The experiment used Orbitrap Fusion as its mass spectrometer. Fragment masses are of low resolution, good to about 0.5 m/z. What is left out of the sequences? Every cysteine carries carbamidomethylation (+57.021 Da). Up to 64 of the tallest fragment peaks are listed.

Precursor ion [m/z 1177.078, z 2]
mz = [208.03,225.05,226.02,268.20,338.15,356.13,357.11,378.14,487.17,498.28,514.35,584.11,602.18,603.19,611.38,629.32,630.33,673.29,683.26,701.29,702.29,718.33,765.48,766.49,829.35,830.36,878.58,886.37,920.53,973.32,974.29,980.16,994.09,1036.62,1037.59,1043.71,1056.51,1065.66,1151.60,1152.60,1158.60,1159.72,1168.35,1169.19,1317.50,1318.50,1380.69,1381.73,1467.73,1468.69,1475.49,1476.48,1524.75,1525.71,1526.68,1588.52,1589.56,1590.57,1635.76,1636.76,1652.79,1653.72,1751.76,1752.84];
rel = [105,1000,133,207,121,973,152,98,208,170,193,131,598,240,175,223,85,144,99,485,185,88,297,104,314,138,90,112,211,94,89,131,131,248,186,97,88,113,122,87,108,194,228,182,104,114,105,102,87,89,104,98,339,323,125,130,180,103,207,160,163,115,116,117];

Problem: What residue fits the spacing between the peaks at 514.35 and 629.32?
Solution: The residue mass of aspartate (D) is 115.03, which matches the gap of 114.97.

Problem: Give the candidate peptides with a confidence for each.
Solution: SHMMDVQGSTQDSAIK[+8.0142]DFVLK[+8.0142]
Estimated confidence: 99%

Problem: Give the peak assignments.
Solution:
mz,ion
225.05,b2
356.13,b3
602.18,b5
701.29,b6
1524.75,y14
1525.71,y14 M+1
829.35,b7
765.48,y6
1036.62,y9
603.19,b5 M+1
1168.35,precursor-H2O++
629.32,y5
920.53,b17++
487.17,b4
268.20,y2
514.35,y4
1037.59,y9 M+1
702.29,b6 M+1
611.38,y5-H2O
1652.79,y15
357.11,b3 M+1
673.29,a6
830.36,b7 M+1
994.09,b18++
584.11,b5-H2O
1588.52,b15
1151.60,y10
338.15,b3-H2O
1653.72,y15 M+1
886.37,b8
1380.69,y12
766.49,y6 M+1
1317.50,b12
1475.49,b14
1381.73,y12 M+1
683.26,b6-H2O
1476.48,b14 M+1
1043.71,b19++
973.32,b9
878.58,y7
1468.69,y13 M+1
1152.60,y10 M+1
1467.73,y13
630.33,y5 M+1

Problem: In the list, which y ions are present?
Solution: y2, y4, y5, y6, y7, y9, y10, y12, y13, y14 and y15.